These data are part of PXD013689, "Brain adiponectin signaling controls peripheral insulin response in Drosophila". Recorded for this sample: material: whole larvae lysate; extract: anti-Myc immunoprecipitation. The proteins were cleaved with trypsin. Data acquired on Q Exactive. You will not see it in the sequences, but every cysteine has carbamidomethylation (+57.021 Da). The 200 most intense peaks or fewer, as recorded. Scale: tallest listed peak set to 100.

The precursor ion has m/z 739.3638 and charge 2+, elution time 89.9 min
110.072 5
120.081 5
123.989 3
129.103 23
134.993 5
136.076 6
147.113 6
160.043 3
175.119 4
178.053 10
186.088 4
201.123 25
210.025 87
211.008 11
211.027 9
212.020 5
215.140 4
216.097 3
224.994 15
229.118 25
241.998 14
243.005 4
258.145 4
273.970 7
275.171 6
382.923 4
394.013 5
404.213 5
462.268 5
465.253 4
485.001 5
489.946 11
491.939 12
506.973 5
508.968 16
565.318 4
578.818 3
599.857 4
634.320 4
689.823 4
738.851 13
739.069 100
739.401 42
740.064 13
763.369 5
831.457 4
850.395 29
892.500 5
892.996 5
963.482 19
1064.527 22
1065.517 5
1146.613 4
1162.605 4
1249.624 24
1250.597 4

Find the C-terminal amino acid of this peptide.
Lysine, K.

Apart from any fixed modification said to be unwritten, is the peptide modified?
No modifications to list.

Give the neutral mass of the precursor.
Taking the proton mass 1.00728 off the m/z and then multiplying by 2 gives 1476.713 Da.

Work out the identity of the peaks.
147.113 y1+ | 275.171 y2+ | 404.213 y3+ | 634.320 y5+ | 763.369 y6+ | 850.395 y7+ | 963.482 y8+ | 1064.527 y9+ | 689.823 y12++ | 229.118 b2+ | 129.103 y1-H2O+ | 201.123 a2+ | 258.145 a3+

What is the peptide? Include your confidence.
VEGQTLSEMVEQK
Certainty: 0.99